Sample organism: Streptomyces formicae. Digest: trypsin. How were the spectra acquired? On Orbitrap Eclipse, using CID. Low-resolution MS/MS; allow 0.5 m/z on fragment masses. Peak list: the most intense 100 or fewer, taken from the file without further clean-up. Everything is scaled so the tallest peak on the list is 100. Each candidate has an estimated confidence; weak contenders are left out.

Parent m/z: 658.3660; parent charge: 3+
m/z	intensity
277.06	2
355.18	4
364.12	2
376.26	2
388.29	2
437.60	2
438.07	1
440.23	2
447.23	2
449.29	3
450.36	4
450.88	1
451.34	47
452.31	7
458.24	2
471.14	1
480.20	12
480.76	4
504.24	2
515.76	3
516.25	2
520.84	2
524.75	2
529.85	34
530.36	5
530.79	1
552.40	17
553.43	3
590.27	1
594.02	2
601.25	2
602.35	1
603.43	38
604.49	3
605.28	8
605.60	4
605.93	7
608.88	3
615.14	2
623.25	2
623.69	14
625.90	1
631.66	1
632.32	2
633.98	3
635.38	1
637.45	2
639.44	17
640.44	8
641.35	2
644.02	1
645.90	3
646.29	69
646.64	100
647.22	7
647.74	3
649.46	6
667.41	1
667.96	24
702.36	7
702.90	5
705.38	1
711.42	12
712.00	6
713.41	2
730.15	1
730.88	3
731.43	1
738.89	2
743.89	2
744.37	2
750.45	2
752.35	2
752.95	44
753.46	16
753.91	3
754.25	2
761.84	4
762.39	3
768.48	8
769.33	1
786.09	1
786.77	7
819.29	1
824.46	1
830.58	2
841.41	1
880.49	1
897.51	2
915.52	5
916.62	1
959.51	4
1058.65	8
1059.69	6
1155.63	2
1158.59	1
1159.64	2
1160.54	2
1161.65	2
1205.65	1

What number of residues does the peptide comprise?
The peptide has 13 residues.

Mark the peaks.
451.34: y1, 452.31: y1 isotope, 458.24: y5²⁺, 480.20: b7²⁺, 520.84: b8-H2O²⁺, 529.85: b8²⁺, 552.40: y2, 553.43: y2 isotope, 603.43: b9²⁺, 605.28: b4, 639.44: y3, 640.44: y3 isotope, 667.96: b10²⁺, 711.42: b11²⁺, 750.45: y4-H2O, 752.95: b12-H2O²⁺, 768.48: y4, 769.33: y4 isotope, 830.58: b6, 897.51: y5-H2O, 915.52: y5, 916.62: y5 isotope, 959.51: b7, 1058.65: b8, 1059.69: b8 isotope

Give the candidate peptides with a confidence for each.
[TMTpro]-AGATPQEVFESTK[TMTpro] - 99%

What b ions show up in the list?
b4, b6, b7, b8, b9, b10 and b11.

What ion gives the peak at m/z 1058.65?
The peak at m/z 1058.65 comes from b8, that is, the first 8 residues (AGATPQEV), charge 1+.

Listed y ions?
y1, y2, y3, y4 and y5.

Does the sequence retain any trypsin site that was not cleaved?
There are none.